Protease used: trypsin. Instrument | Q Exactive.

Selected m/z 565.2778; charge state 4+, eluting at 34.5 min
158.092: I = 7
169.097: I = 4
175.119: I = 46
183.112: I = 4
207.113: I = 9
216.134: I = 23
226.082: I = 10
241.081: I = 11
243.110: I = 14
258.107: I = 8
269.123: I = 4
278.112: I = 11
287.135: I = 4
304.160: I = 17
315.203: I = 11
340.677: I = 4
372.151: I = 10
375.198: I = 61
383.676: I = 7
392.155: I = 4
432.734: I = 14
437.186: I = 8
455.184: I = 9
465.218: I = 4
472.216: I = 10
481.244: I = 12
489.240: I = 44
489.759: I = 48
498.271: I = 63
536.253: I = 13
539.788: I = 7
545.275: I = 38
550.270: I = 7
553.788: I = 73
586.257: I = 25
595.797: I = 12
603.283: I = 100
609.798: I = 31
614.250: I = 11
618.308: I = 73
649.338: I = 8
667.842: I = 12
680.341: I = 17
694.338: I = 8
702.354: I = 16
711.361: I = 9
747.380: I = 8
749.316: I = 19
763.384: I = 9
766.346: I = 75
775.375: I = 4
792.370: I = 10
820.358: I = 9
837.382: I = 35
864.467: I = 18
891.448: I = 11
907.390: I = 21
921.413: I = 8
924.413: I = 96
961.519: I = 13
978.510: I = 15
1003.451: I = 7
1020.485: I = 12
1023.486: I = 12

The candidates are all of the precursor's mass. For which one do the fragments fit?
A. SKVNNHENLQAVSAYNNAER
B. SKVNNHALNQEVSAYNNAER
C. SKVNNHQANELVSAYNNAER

B, that is, SKVNNHALNQEVSAYNNAER.

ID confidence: almost certain, 99%
Peaks accounted for: [(158.092, "y1-NH3"), (175.119, "y1"), (216.134, "b2"), (243.110, "NQ internal"), (258.107, "QE internal"), (278.112, "YN internal"), (287.135, "y2-NH3"), (304.160, "y2"), (315.203, "b3"), (340.677, "b6^2"), (372.151, "NQE internal"), (375.198, "y3"), (383.676, "y6^2"), (392.155, "YNN internal"), (432.734, "b8^2"), (437.186, "NNHA internal"), (465.218, "VNNH internal"), (472.216, "y4-NH3"), (481.244, "b9-NH3^2"), (489.240, "y4"), (489.759, "b9^2"), (545.275, "b10-NH3^2"), (553.788, "b10^2"), (586.257, "y5-NH3"), (603.283, "y5"), (609.798, "b11-NH3^2"), (618.308, "b11^2"), (667.842, "b12^2"), (680.341, "b6"), (702.354, "b13-H2O^2"), (711.361, "b13^2"), (749.316, "y6-NH3"), (766.346, "y6"), (820.358, "y7-NH3"), (837.382, "y7"), (864.467, "b8"), (907.390, "y8-NH3"), (924.413, "y8"), (978.510, "b9"), (1023.486, "y9")]